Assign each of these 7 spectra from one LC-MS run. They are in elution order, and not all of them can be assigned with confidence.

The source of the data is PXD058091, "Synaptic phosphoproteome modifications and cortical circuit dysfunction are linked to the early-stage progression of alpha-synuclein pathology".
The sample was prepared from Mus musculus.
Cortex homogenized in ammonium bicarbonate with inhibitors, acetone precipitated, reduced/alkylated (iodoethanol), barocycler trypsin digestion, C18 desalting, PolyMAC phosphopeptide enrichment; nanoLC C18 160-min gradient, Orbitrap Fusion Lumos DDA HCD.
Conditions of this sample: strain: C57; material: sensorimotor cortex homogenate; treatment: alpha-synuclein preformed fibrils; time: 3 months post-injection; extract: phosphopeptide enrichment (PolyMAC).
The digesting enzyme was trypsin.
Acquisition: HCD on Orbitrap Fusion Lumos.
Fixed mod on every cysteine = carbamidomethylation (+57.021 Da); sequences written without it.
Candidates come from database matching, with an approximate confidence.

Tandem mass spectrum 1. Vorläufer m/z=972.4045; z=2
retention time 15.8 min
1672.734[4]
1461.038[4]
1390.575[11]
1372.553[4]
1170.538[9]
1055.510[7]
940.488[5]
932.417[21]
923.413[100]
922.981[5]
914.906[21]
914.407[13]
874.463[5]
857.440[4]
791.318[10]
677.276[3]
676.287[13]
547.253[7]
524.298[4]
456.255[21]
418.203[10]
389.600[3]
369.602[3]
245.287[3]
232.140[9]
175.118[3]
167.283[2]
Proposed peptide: RIADSSVQT(+79.97)DDEEGEGR
Chance of being right: 85%
Other contenders: RIADSS(+79.97)VQTDDEEGEGR (5%); RIADS(+79.97)SVQTDDEEGEGR (5%)
Same sequence; the site is what is uncertain.
Modified residues: phosphorylation on T9
Calculated mass: 1942.7906 Da
Precursor error: +2.0 ppm
Protein: Protein bassoon (Bsn, O88737)
Ions assigned, assuming the first:
1672.734[4] "unknown"
1461.038[4] "unknown"
1390.575[11] "y13-98"
1372.553[4] "unknown"
1170.538[9] "b11-98"
1055.510[7] "b10-98"
940.488[5] "b9-98"
932.417[21] "unknown"
923.413[100] "precursor-98^2+"
922.981[5] "unknown"
914.906[21] "unknown"
914.407[13] "unknown"
874.463[5] "unknown"
857.440[4] "b8"
791.318[10] "y7"
677.276[3] "unknown"
676.287[13] "y6"
547.253[7] "unknown"
524.298[4] "unknown"
456.255[21] "b4"
418.203[10] "y4"
389.600[3] "unknown"
369.602[3] "unknown"
245.287[3] "unknown"
232.140[9] "y2"
175.118[3] "y1"
167.283[2] "unknown"

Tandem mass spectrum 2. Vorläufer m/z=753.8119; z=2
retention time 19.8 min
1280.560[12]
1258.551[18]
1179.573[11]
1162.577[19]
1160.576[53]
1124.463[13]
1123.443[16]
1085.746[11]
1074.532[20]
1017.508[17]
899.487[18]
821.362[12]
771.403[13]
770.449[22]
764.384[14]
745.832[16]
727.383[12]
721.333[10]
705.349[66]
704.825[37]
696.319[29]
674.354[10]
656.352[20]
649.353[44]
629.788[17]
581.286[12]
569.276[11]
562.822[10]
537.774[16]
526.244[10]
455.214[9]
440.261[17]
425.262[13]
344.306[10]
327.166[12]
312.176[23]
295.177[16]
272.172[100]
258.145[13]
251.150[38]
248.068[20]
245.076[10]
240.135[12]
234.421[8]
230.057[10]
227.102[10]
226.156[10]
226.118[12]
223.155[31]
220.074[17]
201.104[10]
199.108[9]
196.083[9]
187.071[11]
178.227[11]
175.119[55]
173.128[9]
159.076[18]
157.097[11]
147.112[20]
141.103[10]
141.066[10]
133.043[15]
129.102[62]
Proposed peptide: CSSGAS(+79.97)LDSHLHR
Chance of being right: 98%
Modified residues: phosphorylation on S6
Calculated mass: 1505.6082 Da
Precursor error: +0.7 ppm
Protein: Small G protein signaling modulator 1 (Sgsm1, Q8BPQ7)
Ions assigned:
1280.560[12] "unknown"
1258.551[18] "unknown"
1179.573[11] "unknown"
1162.577[19] "unknown"
1160.576[53] "unknown"
1124.463[13] "unknown"
1123.443[16] "unknown"
1085.746[11] "unknown"
1074.532[20] "y10-98"
1017.508[17] "y9-98"
899.487[18] "unknown"
821.362[12] "unknown"
771.403[13] "unknown"
770.449[22] "unknown"
764.384[14] "y6"
745.832[16] "unknown"
727.383[12] "unknown"
721.333[10] "unknown"
705.349[66] "unknown"
704.825[37] "precursor-98^2+"
696.319[29] "unknown"
674.354[10] "unknown"
656.352[20] "unknown"
649.353[44] "y5"
629.788[17] "unknown"
581.286[12] "y11-98^2+"
569.276[11] "unknown"
562.822[10] "unknown"
537.774[16] "y10-98^2+"
526.244[10] "unknown"
455.214[9] "unknown"
440.261[17] "unknown"
425.262[13] "y3"
344.306[10] "unknown"
327.166[12] "unknown"
312.176[23] "y2"
295.177[16] "unknown"
272.172[100] "unknown"
258.145[13] "unknown"
251.150[38] "unknown"
248.068[20] "b2"
245.076[10] "unknown"
240.135[12] "unknown"
234.421[8] "unknown"
230.057[10] "b2-18"
227.102[10] "unknown"
226.156[10] "unknown"
226.118[12] "unknown"
223.155[31] "unknown"
220.074[17] "a2"
201.104[10] "unknown"
199.108[9] "unknown"
196.083[9] "unknown"
187.071[11] "unknown"
178.227[11] "unknown"
175.119[55] "y1"
173.128[9] "unknown"
159.076[18] "unknown"
157.097[11] "unknown"
147.112[20] "unknown"
141.103[10] "unknown"
141.066[10] "unknown"
133.043[15] "a1"
129.102[62] "unknown"

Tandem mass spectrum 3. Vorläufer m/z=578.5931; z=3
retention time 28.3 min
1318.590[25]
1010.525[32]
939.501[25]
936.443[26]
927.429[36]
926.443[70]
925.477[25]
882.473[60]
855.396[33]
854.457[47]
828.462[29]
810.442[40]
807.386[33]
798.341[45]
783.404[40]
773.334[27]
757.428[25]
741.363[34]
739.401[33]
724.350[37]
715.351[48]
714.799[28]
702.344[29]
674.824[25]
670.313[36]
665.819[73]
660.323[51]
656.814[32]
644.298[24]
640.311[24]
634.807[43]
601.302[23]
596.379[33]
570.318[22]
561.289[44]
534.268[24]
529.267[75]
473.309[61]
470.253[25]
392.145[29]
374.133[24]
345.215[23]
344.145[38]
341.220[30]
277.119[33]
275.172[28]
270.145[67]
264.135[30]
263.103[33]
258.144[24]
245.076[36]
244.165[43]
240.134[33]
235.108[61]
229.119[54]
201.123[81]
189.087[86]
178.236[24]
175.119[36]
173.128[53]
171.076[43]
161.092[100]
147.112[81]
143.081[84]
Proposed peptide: STVEDFEANTS(+79.97)PTKK
Chance of being right: 95%
Modified residues: phosphorylation on S11
Calculated mass: 1732.7557 Da
Precursor error: +1.0 ppm
Protein: Protein FAM171B (Fam171b, Q14CH0)
Ions assigned:
1318.590[25] "unknown"
1010.525[32] "unknown"
939.501[25] "unknown"
936.443[26] "unknown"
927.429[36] "unknown"
926.443[70] "y8"
925.477[25] "unknown"
882.473[60] "unknown"
855.396[33] "y7"
854.457[47] "unknown"
828.462[29] "y8-98"
810.442[40] "unknown"
807.386[33] "unknown"
798.341[45] "unknown"
783.404[40] "unknown"
773.334[27] "y13^2+"
757.428[25] "y7-98"
741.363[34] "y6"
739.401[33] "unknown"
724.350[37] "y13-98^2+"
715.351[48] "unknown"
714.799[28] "y12-18^2+"
702.344[29] "unknown"
674.824[25] "y12-98^2+"
670.313[36] "unknown"
665.819[73] "unknown"
660.323[51] "unknown"
656.814[32] "unknown"
644.298[24] "unknown"
640.311[24] "y5"
634.807[43] "unknown"
601.302[23] "unknown"
596.379[33] "unknown"
570.318[22] "unknown"
561.289[44] "unknown"
534.268[24] "unknown"
529.267[75] "unknown"
473.309[61] "y4"
470.253[25] "unknown"
392.145[29] "EDF internal"
374.133[24] "EDF-18 internal"
345.215[23] "unknown"
344.145[38] "VED internal"
341.220[30] "unknown"
277.119[33] "unknown"
275.172[28] "unknown"
270.145[67] "b3-18"
264.135[30] "unknown"
263.103[33] "unknown"
258.144[24] "unknown"
245.076[36] "unknown"
244.165[43] "unknown"
240.134[33] "unknown"
235.108[61] "unknown"
229.119[54] "unknown"
201.123[81] "unknown"
189.087[86] "b2"
178.236[24] "unknown"
175.119[36] "unknown"
173.128[53] "unknown"
171.076[43] "b2-18"
161.092[100] "a2"
147.112[81] "y1"
143.081[84] "unknown"

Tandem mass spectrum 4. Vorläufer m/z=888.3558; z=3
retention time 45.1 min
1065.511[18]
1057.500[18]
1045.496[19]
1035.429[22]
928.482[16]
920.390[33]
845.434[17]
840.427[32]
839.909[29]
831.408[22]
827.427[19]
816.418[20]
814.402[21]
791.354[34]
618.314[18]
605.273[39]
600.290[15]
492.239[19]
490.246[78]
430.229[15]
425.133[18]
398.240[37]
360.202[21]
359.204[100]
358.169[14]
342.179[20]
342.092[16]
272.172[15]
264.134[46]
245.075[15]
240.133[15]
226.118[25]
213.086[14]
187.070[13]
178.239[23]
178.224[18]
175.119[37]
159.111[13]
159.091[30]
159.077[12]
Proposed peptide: KSVDTSVQT(+79.97)DDEDQDEWDMPSR
Chance of being right: 45%
Other contenders: KSVDTS(+79.97)VQTDDEDQDEWDMPSR (30%); KSVDT(+79.97)SVQTDDEDQDEWDMPSR (15%); KS(+79.97)VDTSVQTDDEDQDEWDMPSR (5%)
Same sequence; the site is what is uncertain.
Protein: Protein piccolo (Pclo, Q9QYX7)
Ions assigned, assuming the first:
1065.511[18] "unknown"
1057.500[18] "unknown"
1045.496[19] "unknown"
1035.429[22] "y8"
928.482[16] "b9-98"
920.390[33] "y7"
845.434[17] "b8"
840.427[32] "unknown"
839.909[29] "unknown"
831.408[22] "unknown"
827.427[19] "b8-18"
816.418[20] "unknown"
814.402[21] "unknown"
791.354[34] "y6"
618.314[18] "b6"
605.273[39] "y5"
600.290[15] "b6-18"
492.239[19] "unknown"
490.246[78] "y4"
430.229[15] "b4"
425.133[18] "unknown"
398.240[37] "unknown"
360.202[21] "unknown"
359.204[100] "y3"
358.169[14] "unknown"
342.179[20] "y3-17"
342.092[16] "unknown"
272.172[15] "unknown"
264.134[46] "unknown"
245.075[15] "unknown"
240.133[15] "unknown"
226.118[25] "unknown"
213.086[14] "unknown"
187.070[13] "unknown"
178.239[23] "unknown"
178.224[18] "unknown"
175.119[37] "y1"
159.111[13] "unknown"
159.091[30] "immonium W"
159.077[12] "unknown"

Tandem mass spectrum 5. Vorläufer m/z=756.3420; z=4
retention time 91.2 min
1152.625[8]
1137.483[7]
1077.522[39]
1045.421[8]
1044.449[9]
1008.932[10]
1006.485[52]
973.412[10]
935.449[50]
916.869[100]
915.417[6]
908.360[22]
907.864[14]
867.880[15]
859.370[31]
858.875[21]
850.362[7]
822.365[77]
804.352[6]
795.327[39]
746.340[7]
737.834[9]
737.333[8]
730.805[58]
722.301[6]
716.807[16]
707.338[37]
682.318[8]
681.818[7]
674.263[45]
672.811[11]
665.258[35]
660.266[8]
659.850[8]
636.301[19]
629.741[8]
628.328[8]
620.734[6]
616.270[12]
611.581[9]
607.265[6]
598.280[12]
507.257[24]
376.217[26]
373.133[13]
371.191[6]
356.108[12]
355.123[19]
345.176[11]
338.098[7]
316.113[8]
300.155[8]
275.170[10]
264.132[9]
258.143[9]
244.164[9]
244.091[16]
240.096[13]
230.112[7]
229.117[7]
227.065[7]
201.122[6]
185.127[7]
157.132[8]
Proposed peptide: KSEPSS(+79.97)PDHGSSAIEQDLAALDAEMTQK
Chance of being right: 55%
Other contenders: KSEPS(+79.97)SPDHGSSAIEQDLAALDAEMTQK (30%); KSEPSSPDHGS(+79.97)SAIEQDLAALDAEMTQK (5%)
Same sequence; the site is what is uncertain.
Ions assigned, assuming the first:
1152.625[8] "unknown"
1137.483[7] "unknown"
1077.522[39] "y10"
1045.421[8] "unknown"
1044.449[9] "b20^2+"
1008.932[10] "b19^2+"
1006.485[52] "y9"
973.412[10] "b18^2+"
935.449[50] "y8"
916.869[100] "b17^2+"
915.417[6] "unknown"
908.360[22] "b17-17^2+"
907.864[14] "b17-18^2+"
867.880[15] "b17-98^2+"
859.370[31] "unknown"
858.875[21] "unknown"
850.362[7] "unknown"
822.365[77] "y7"
804.352[6] "y7-18"
795.327[39] "b15^2+"
746.340[7] "b15-98^2+"
737.834[9] "unknown"
737.333[8] "unknown"
730.805[58] "b14^2+"
722.301[6] "unknown"
716.807[16] "unknown"
707.338[37] "y6"
682.318[8] "b14-98^2+ M+1"
681.818[7] "b14-98^2+"
674.263[45] "b13^2+"
672.811[11] "unknown"
665.258[35] "b13-18^2+"
660.266[8] "unknown"
659.850[8] "unknown"
636.301[19] "y5"
629.741[8] "b12-18^2+"
628.328[8] "unknown"
620.734[6] "unknown"
616.270[12] "unknown"
611.581[9] "b17^3+"
607.265[6] "unknown"
598.280[12] "b6-98"
507.257[24] "y4"
376.217[26] "y3"
373.133[13] "EQD internal"
371.191[6] "IEQ internal"
356.108[12] "unknown"
355.123[19] "EQD-18 internal"
345.176[11] "b3"
338.098[7] "unknown"
316.113[8] "DAE internal"
300.155[8] "DLA internal"
275.170[10] "y2"
264.132[9] "unknown"
258.143[9] "y2-17"
244.164[9] "unknown"
244.091[16] "QD internal"
240.096[13] "unknown"
230.112[7] "TQ internal"
229.117[7] "DL internal"
227.065[7] "unknown"
201.122[6] "DL-28 internal"
185.127[7] "AI internal"
157.132[8] "AI-28 internal"

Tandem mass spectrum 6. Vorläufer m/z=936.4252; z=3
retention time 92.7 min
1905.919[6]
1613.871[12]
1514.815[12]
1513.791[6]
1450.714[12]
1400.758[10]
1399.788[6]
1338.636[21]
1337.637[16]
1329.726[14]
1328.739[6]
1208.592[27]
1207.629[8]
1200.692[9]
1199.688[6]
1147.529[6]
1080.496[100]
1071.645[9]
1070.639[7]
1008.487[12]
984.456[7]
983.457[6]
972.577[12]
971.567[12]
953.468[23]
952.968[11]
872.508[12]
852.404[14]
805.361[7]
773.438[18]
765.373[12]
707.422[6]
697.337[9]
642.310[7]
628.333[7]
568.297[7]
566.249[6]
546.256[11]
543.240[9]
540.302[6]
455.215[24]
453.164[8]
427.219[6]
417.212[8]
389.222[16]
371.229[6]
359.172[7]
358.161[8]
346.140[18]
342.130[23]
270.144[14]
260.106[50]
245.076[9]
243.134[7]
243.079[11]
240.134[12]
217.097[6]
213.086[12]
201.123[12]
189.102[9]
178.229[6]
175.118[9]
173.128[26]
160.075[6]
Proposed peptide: SLS(+79.97)FEMQPDELLEKPMSPMQYAR
Chance of being right: 90%
Other contenders: S(+79.97)LSFEMQPDELLEKPMSPMQYAR (5%)
Same sequence; the site is what is uncertain.
Modified residues: phosphorylation on S3
Calculated mass: 2806.2417 Da
Precursor error: +4.3 ppm
Protein: Influenza virus NS1A-binding protein homolog (Ivns1abp, Q920Q8)
Ions assigned, assuming the first:
1905.919[6] "unknown"
1613.871[12] "unknown"
1514.815[12] "unknown"
1513.791[6] "unknown"
1450.714[12] "y12"
1400.758[10] "unknown"
1399.788[6] "unknown"
1338.636[21] "y11 M+1"
1337.637[16] "y11"
1329.726[14] "unknown"
1328.739[6] "unknown"
1208.592[27] "y10"
1207.629[8] "unknown"
1200.692[9] "unknown"
1199.688[6] "unknown"
1147.529[6] "unknown"
1080.496[100] "y9"
1071.645[9] "unknown"
1070.639[7] "unknown"
1008.487[12] "y17-17^2+"
984.456[7] "unknown"
983.457[6] "unknown"
972.577[12] "unknown"
971.567[12] "unknown"
953.468[23] "y16^2+ M+1"
952.968[11] "y16^2+"
872.508[12] "unknown"
852.404[14] "y7"
805.361[7] "b7-98"
773.438[18] "unknown"
765.373[12] "y6"
707.422[6] "unknown"
697.337[9] "PDELLE internal"
642.310[7] "unknown"
628.333[7] "unknown"
568.297[7] "PDELL internal"
566.249[6] "unknown"
546.256[11] "b5-98"
543.240[9] "unknown"
540.302[6] "unknown"
455.215[24] "PDEL internal"
453.164[8] "unknown"
427.219[6] "unknown"
417.212[8] "b4-98"
389.222[16] "unknown"
371.229[6] "LEK internal"
359.172[7] "unknown"
358.161[8] "DEL internal"
346.140[18] "unknown"
342.130[23] "PDE internal"
270.144[14] "b3-98"
260.106[50] "unknown"
245.076[9] "unknown"
243.134[7] "unknown"
243.079[11] "unknown"
240.134[12] "unknown"
217.097[6] "unknown"
213.086[12] "unknown"
201.123[12] "b2"
189.102[9] "unknown"
178.229[6] "unknown"
175.118[9] "y1"
173.128[26] "a2"
160.075[6] "unknown"
Probably mixed in: MQVNAEEVVVGDLVEIK [z=2] - 260.106 b2, 359.172 b3, 773.438 y7, 872.508 y8, 1070.639 y10, 1199.688 y11, 1328.739 y12

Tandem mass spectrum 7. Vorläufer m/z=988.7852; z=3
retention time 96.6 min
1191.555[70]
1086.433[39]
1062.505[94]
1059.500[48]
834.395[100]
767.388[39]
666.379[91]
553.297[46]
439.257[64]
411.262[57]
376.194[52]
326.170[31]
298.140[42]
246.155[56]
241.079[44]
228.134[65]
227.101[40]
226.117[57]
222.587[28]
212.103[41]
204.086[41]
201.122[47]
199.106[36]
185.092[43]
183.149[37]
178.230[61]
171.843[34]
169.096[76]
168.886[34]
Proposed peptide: (-17.03)-QTLINIPALNDSDS(+79.97)EVEDISEIESNR
Chance of being right: 50%
Other contenders: (-17.03)-QTLINIPALNDS(+79.97)DSEVEDISEIESNR (40%)
Same sequence; the site is what is uncertain.
Protein: Tight junction protein 2 (Tjp2, Q9Z0U1)
Ions assigned, assuming the first:
1191.555[70] "y10"
1086.433[39] "unknown"
1062.505[94] "y9"
1059.500[48] "unknown"
834.395[100] "y7"
767.388[39] "unknown"
666.379[91] "b6"
553.297[46] "b5"
439.257[64] "b4"
411.262[57] "a4"
376.194[52] "y3"
326.170[31] "b3"
298.140[42] "unknown"
246.155[56] "unknown"
241.079[44] "unknown"
228.134[65] "unknown"
227.101[40] "unknown"
226.117[57] "unknown"
222.587[28] "unknown"
212.103[41] "unknown"
204.086[41] "unknown"
201.122[47] "unknown"
199.106[36] "unknown"
185.092[43] "a2"
183.149[37] "unknown"
178.230[61] "unknown"
171.843[34] "unknown"
169.096[76] "unknown"
168.886[34] "unknown"